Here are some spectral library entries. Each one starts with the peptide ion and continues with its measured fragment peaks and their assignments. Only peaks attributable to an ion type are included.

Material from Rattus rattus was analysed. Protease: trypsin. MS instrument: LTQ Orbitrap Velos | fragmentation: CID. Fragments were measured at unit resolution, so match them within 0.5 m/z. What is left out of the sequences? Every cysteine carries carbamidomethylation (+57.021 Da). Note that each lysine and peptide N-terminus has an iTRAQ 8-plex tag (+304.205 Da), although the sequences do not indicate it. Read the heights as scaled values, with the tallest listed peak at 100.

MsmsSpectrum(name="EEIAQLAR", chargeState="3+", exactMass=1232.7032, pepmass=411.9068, mz_values=[175.13, 244.23, 246.23, 279.87, 282.33, 336.43, 338.90, 359.35, 360.37, 374.37, 434.34, 435.44, 438.35, 470.33, 487.33, 488.40, 494.93, 541.34, 545.36, 558.34, 559.36, 563.30, 564.39, 658.43, 659.35, 671.48, 672.43, 676.45, 677.43, 747.38, 748.45, 875.58, 876.63], intensity_values=[6, 6, 43, 38, 9, 18, 46, 62, 9, 83, 25, 2, 16, 4, 100, 22, 45, 7, 2, 76, 23, 94, 12, 6, 2, 8, 3, 65, 13, 9, 3, 10, 4], annotation=["y1", "y4 2+", "y2", "y5 2+", "b2 2+", "y6 2+", "b3 2+", "y3", "y3 iso1", "b4 2+", "b1", "b1 iso1", "b5 2+", "y4-NH3", "y4", "y4 iso1", "b6 2+", "y5-NH3", "b2-H2O", "y5", "y5 iso1", "b2", "b2 iso1", "b3-H2O", "b3-H2O iso1", "y6", "y6 iso1", "b3", "b3 iso1", "b4", "b4 iso1", "b5", "b5 iso1"])
Posterior probability: 99%

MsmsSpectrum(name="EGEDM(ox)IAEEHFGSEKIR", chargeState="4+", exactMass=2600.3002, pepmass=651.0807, mz_values=[426.80, 434.37, 435.35, 491.33, 497.44, 536.53, 571.02, 574.32, 598.52, 602.50, 620.40, 695.07, 704.14, 731.60, 735.48, 736.47, 759.65, 768.70, 804.22, 860.81, 882.49, 883.48, 993.69, 994.70, 995.62, 996.63, 1140.70], intensity_values=[11, 28, 5, 5, 36, 21, 52, 8, 6, 5, 15, 14, 36, 9, 40, 11, 17, 63, 100, 24, 44, 16, 16, 8, 14, 9, 9], annotation=["y8 3+", "b1", "b1 iso1", "b2", "y6 2+", "y11 3+", "y7 2+", "y12 3+", "b8 2+", "b3-H2O", "b3", "y9-H2O 2+", "y9 2+", "b10 2+", "b4", "b4 iso1", "y10-H2O 2+", "y10 2+", "y11 2+", "y12 2+", "b5", "b5 iso1", "y6", "y6 iso1", "b6", "b6 iso1", "y7"])
Posterior probability: 99%

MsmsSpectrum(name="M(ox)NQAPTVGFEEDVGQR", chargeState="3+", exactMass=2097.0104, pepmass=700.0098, mz_values=[303.25, 360.29, 361.33, 452.36, 459.29, 460.31, 560.53, 574.35, 575.31, 667.69, 703.47, 763.05, 765.49, 766.53, 832.53, 833.59, 945.66, 963.62, 979.64, 980.69, 1036.64, 1037.53, 1062.63, 1063.66, 1119.76, 1333.79], intensity_values=[18, 54, 13, 25, 29, 8, 9, 27, 8, 5, 14, 4, 100, 36, 31, 13, 7, 11, 13, 8, 40, 20, 22, 9, 8, 5], annotation=["y2", "y3", "y3 iso1", "b1", "y4", "y4 iso1", "b8 2+", "y5", "y5 iso1", "y12 2+", "y6", "b11 2+", "b4", "b4 iso1", "y7", "y7 iso1", "b6-H2O", "b6", "y8", "y8 iso1", "y9", "y9 iso1", "b7", "b7 iso1", "b8", "y12"])
Posterior probability: 99%